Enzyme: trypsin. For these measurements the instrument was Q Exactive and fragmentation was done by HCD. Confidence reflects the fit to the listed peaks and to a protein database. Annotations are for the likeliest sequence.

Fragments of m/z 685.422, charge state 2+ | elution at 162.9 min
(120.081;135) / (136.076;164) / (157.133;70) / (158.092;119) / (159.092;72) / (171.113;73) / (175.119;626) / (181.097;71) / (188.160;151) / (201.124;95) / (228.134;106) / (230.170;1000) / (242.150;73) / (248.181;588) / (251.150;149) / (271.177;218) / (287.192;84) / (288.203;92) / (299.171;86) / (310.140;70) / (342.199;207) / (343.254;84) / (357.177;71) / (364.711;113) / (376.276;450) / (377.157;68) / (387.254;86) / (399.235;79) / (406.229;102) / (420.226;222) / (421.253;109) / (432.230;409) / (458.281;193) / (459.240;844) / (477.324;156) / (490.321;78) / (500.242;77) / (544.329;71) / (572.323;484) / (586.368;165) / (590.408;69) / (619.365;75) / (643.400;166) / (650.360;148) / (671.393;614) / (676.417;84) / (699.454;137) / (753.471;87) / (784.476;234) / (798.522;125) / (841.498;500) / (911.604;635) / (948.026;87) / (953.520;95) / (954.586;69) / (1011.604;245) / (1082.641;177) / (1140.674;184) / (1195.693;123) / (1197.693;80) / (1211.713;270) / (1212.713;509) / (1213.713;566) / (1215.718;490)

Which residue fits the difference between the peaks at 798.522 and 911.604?
The difference is 113.082, which corresponds to leucine or isoleucine (L/I), residue mass 113.084.

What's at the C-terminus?
Arginine [R].

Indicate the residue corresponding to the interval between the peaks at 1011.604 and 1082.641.
Taking the difference yields 71.037, in agreement with alanine (A), residue mass 71.037.

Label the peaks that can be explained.
175.119 y1 +R | 288.203 y2 +L | 586.368 y6 | 699.454 y7 +L | 798.522 y8 +V | 911.604 y9 +L | 287.192 b1 +[TMT6plex]-G | 459.240 b3 +GD | 572.323 b4 +L | 671.393 b5 +V | 784.476 b6 +L | 841.498 b7 +G | 954.586 b8 +L | 1011.604 b9 +G | 1082.641 b10 +A | 158.092 y1-NH3 | 271.177 y2-NH3 | 399.235 y4-NH3 | 544.329 a4 | 643.400 a5 | 676.417 precursor-H2O++ | 228.134 internal GLG | 242.150 internal LGA | 299.171 internal GLGA | 230.170 tag ion

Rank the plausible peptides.
[TMT6plex]-GGDLVLGLGALR - 99%

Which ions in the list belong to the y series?
y1, y2, y6, y7, y8 and y9.